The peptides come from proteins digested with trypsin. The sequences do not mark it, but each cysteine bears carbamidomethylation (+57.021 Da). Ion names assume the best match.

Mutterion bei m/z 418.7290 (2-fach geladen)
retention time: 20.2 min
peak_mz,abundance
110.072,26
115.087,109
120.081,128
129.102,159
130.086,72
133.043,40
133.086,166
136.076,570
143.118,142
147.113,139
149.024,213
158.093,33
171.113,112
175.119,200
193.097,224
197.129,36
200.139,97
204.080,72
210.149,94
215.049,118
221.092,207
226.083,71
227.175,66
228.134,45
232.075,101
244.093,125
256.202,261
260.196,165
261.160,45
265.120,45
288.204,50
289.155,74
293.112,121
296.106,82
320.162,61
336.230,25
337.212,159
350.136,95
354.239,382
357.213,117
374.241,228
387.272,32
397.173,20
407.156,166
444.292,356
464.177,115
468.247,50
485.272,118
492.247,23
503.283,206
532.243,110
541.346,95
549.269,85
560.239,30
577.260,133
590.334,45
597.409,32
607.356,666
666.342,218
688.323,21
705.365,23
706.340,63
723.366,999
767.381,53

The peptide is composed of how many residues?
Its length is 7 residues.

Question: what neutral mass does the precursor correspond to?
Multiplying (m/z − 1.00728) by 2 gives a neutral mass of 835.443 Da.

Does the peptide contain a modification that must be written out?
No, there is none to report.

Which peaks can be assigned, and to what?
129.10  y1-H2O
130.09  y1-NH3
136.08  immonium Y
143.12  a2
147.11  y1
171.11  b2
260.20  y2
350.14  int. GYE
357.21  y3-NH3
374.24  y3
407.16  int. YEN
464.18  int. GYEN
485.27  y4-H2O
503.28  y4
549.27  a5
560.24  b5-NH3
577.26  b5
666.34  y5
705.37  y6-H2O
706.34  y6-NH3
723.37  y6

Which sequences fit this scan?
LGYENLK
ID confidence: 99%